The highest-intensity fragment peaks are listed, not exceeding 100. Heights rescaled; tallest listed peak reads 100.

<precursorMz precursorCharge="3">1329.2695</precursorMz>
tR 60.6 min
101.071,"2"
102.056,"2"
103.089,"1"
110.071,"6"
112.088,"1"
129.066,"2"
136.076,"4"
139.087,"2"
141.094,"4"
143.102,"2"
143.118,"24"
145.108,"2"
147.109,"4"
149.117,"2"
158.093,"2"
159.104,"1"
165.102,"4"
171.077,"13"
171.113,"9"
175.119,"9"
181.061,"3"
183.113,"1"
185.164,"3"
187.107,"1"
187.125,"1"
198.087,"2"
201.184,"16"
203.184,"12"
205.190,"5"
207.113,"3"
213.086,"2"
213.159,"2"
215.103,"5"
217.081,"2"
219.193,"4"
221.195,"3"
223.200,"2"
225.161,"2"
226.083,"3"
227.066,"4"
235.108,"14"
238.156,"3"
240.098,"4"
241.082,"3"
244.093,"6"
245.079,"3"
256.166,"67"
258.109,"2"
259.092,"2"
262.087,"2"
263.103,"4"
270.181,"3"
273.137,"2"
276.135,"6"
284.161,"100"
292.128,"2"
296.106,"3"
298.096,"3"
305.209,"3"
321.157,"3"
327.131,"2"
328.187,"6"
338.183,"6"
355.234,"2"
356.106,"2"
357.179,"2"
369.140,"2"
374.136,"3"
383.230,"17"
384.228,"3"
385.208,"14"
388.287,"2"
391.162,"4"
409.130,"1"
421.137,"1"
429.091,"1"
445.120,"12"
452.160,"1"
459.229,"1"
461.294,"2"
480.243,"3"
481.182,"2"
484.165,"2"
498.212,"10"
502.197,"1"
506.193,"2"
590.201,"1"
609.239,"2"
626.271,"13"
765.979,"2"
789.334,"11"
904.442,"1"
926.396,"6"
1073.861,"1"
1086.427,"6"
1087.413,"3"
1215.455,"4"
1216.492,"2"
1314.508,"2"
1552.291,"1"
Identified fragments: 175.119 = y1, 338.183 = y2, 498.212 = y3, 626.271 = y4, 789.334 = y5, 926.396 = y6, 1086.427 = y7, 1215.455 = y8, 171.077 = b2, 284.161 = b3, 383.230 = b4, 158.093 = y1-NH3, 321.157 = y2-NH3, 481.182 = y3-NH3, 609.239 = y4-NH3, 480.243 = b5-H2O, 256.166 = a3, 355.234 = a4, 143.118 = int. GL-CO, 171.113 = int. GL, 185.164 = int. LV-CO, 187.107 = int. VD-CO, 207.113 = int. SF-CO, 213.159 = int. LV, 215.103 = int. VD, 217.081 = int. DE-CO, 227.066 = int. DE-H2O, 235.108 = int. SF, 240.098 = int. EQ-H2O, 241.082 = int. EE-H2O, 244.093 = int. QD, 245.079 = int. DE, 258.109 = int. EQ, 259.092 = int. EE, 262.087 = int. NM(+15.99), 263.103 = int. DF, 270.181 = int. GLV, 276.135 = int. FQ, 292.128 = int. YQ, 298.096 = int. C(+57.02)H, 328.187 = int. LVD, 357.179 = int. EQV, 385.208 = int. GLVD, 391.162 = int. DFQ, 452.160 = int. YQC(+57.02), 506.193 = int. DFQD, 590.201 = int. EC(+57.02)HY, 101.071 = Imm-Q, 102.056 = Imm-E, 110.071 = Imm-H, 112.088 = Imm-R-NH3, 136.076 = Imm-Y, 305.209 = cleaved tag, 384.228 = b4 M+1, 1087.413 = y7 M+1
Top candidate: (+42.01)-AGLVDFQDEEQVK(+304.21)SFLENM(+15.99)EVEC(+57.02)HYQC(+57.02)YR [90%]
PTMs: acetylation on the N-terminus, an iTRAQ 8-plex tag on K13, oxidation on M19, carbamidomethylation on C23 and carbamidomethylation on C27; Calculated mass: 3984.7911 Da; Precursor mass error: -1.1 ppm; Bond coverage: 11 of 28; Source protein: Cytochrome c oxidase assembly factor 7 (Coa7, A6JYU7); Position in protein: 2-30; Order taken from the database: A1-G2, D5-V21

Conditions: The sample was prepared from Rattus rattus. The peptides result from digestion with trypsin. Acquisition: HCD on LTQ Orbitrap Velos.